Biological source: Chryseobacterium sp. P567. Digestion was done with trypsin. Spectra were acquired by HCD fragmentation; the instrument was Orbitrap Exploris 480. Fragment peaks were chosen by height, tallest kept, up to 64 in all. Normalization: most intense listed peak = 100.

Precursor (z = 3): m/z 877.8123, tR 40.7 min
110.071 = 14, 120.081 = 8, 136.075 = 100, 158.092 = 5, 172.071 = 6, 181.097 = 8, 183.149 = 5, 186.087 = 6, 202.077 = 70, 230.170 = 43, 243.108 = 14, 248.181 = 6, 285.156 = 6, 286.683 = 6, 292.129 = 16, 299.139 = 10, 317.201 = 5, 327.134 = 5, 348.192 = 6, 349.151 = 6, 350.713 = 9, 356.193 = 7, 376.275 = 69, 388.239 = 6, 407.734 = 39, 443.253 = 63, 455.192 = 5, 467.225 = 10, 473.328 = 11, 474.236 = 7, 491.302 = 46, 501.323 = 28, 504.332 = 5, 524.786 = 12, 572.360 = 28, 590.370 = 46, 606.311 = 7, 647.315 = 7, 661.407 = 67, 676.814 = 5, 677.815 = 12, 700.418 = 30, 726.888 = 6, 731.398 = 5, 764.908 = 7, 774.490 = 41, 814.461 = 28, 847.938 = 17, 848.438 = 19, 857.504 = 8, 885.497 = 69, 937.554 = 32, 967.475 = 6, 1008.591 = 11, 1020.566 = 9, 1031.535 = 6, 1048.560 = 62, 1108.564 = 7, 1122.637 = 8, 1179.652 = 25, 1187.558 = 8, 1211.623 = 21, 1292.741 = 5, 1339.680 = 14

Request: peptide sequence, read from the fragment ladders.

Precursor neutral mass is 2630.415 Da (m/z 877.8123, charge state 3+).

y series, read from the C-terminus, beginning at water plus a proton (19.018):
y1 376.275: +357.257 = K(+229.16)
y2 491.302: +115.027 = D
y3 590.370: +99.068 = V
y4 661.407: +71.037 = A
y5 774.490: +113.083 = L/I
y6 937.554: +163.064 = Y
y7 1008.591: +71.037 = A
y8 1122.637: +114.046 = N
y9 1179.652: +57.015 = G
y10 1292.741: +113.089 = L/I
Last y ion to whole peptide (MH+): 1338.68 = a gap, not read here

The b series goes from the N-terminus, and its starting value is a proton (1.007):
b1 317.201: +316.194 = S with the terminal +229.16
b2 388.239: +71.038 = A
b3 501.323: +113.084 = L/I
b4 572.360: +71.037 = A
b5 700.418: +128.058 = Q
b6 814.461: +114.043 = N
b7 885.497: +71.036 = A
b8 1048.560: +163.063 = Y
b9 1211.623: +163.063 = Y
b10 1339.680: +128.057 = Q

The spectrum matches [TMT6plex]-SALAQNAYYQLGNAYLAVDK[TMT6plex], whose calculated mass is 2630.411 Da. Note that the steps do not separate L from I.

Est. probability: 99%
Marked peaks: 136.075: Imm-Y | 158.092: internal NA-CO | 172.071: internal GN | 186.087: internal NA | 230.170: intact tag | 243.108: internal QN | 285.156: internal LGN | 286.683: y3-H2O^2 | 292.129: internal YQ | 299.139: internal YY-CO | 317.201: b1 | 327.134: internal YY | 348.192: internal AYL | 349.151: internal NAY | 356.193: internal LGNA | 376.275: y1 | 388.239: b2 | 455.192: internal YYQ | 473.328: a3 | 491.302: y2 | 501.323: b3 | 572.360: b4 | 590.370: y3 | 661.407: y4 | 700.418: b5 | 774.490: y5 | 814.461: b6 | 857.504: a7 | 885.497: b7 | 937.554: y6 | 1008.591: y7 | 1020.566: a8 | 1031.535: b8-NH3 | 1048.560: b8 | 1122.637: y8 | 1179.652: y9 | 1211.623: b9 | 1292.741: y10 | 1339.680: b10